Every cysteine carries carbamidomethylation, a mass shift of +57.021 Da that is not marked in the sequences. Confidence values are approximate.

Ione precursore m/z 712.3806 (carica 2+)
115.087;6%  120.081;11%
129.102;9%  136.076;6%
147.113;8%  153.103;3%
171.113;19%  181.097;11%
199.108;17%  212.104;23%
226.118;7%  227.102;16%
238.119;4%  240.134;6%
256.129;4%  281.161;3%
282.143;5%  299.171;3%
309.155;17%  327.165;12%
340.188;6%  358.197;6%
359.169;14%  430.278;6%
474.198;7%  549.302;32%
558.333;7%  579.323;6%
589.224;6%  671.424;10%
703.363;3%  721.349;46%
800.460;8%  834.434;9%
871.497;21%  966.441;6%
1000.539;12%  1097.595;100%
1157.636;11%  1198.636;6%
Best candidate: AGPTPEAELQALAR (confidence 99%)
Mods: none; Formula: C61H102N18O21; Explained intensity: 61%; Backbone bonds with an ion: 8 of 13; Protein's organism: Homo sapiens; Measured neutral mass: 1422.747 Da; Order not fixed by the main ion series: A1-P3, A11-R14
Assignments: 171.113: int(PT-CO), 181.097: int(PT-H2O), 199.108: int(PT), 226.118: b3, 227.102: int(PE), 238.119: int(GPT-H2O), 256.129: int(GPT), 299.171: a4, 309.155: b4-H2O, 327.165: b4, 430.278: y4, 549.302: y10(2+), 558.333: y5, 671.424: y6, 703.363: prec-H2O(2+), 800.460: y7, 871.497: y8, 1000.539: y9, 1097.595: y10, 1198.636: y11

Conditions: In terms of species, the sample is from Homo sapiens. Sample conditions: run type: fraction series; strain: Hep3B; material: cells; health: hepatocellular carcinoma; method: Q Exactive, data-dependent LC-MS/MS; fraction: fraction 24. Fragmentation: HCD.